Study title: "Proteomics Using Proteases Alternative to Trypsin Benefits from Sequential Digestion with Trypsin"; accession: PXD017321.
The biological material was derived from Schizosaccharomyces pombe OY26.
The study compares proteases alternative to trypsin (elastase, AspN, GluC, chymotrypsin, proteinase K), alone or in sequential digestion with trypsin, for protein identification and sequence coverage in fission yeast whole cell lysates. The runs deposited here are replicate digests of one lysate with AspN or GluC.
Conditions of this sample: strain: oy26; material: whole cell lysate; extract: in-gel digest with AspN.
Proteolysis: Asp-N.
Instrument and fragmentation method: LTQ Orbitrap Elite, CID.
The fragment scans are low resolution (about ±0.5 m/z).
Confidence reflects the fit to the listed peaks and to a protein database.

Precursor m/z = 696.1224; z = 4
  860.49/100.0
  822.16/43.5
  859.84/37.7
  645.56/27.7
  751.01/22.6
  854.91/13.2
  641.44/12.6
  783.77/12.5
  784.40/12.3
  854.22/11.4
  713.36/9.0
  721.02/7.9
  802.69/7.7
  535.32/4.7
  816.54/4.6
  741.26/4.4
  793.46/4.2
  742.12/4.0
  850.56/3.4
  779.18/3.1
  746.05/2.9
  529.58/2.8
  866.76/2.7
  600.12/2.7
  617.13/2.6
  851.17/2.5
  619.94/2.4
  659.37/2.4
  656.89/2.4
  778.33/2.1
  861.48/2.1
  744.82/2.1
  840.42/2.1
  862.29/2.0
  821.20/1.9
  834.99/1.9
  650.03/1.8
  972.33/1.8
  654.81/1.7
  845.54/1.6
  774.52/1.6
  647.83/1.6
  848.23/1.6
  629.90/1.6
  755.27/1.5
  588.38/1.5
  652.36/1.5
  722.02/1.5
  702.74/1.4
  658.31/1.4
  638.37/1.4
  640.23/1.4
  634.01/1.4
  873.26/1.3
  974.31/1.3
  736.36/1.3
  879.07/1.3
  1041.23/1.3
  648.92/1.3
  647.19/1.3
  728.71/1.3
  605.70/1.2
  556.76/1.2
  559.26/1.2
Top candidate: DEAQSKRGILTLKYPIEHGIVNNW 0.99
Modifications: none; Theoretical neutral mass: 2780.4610 Da; Share of listed intensity explained: 44%; Bonds covered: 8 of 23; Residues whose order the peaks leave open: D1-K6, R7-L12, I16-G19, I20-N22
Fragment annotation:
- 641.44: b6-H2O+
- 645.56: y5+
- 656.89: b12++
- 659.37: b6+
- 713.36: b19+++
- 721.02: b13++
- 751.01: b20+++ or y19+++
- 783.77: b21+++ or y13-NH3++
- 802.69: b14++
- 822.16: b22+++
- 851.17: b15++
- 859.84: b23+++